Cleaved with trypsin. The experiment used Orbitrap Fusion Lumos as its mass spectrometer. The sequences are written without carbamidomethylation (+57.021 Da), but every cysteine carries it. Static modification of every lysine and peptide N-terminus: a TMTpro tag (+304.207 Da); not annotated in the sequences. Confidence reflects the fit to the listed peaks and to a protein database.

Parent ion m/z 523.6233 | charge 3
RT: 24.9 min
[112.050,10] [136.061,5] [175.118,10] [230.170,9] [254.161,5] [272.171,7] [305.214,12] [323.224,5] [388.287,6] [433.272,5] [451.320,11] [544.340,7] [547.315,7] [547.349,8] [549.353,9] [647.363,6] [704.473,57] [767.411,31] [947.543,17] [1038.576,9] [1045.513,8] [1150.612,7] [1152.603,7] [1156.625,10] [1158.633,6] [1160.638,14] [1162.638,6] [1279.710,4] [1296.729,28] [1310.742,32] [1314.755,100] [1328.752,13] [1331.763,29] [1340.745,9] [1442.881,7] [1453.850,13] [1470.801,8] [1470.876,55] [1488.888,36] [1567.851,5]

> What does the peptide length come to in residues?
Residues: 7.

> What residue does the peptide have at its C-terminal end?
Lysine, written K.

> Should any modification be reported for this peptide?
Yes: phosphorylation on T4.

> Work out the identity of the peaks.
  704.473 y3
  767.411 b4-H3PO4
  305.214 intact tag
  451.320 y1
  547.315 b2
  433.272 b1

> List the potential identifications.
QNHT[+79.9663]PRK, strong

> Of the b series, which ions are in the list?
b1 and b2.

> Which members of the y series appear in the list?
y1 and y3.

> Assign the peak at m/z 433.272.
m/z 433.272 corresponds to b1, i.e. the first residue (Q), charge 1+.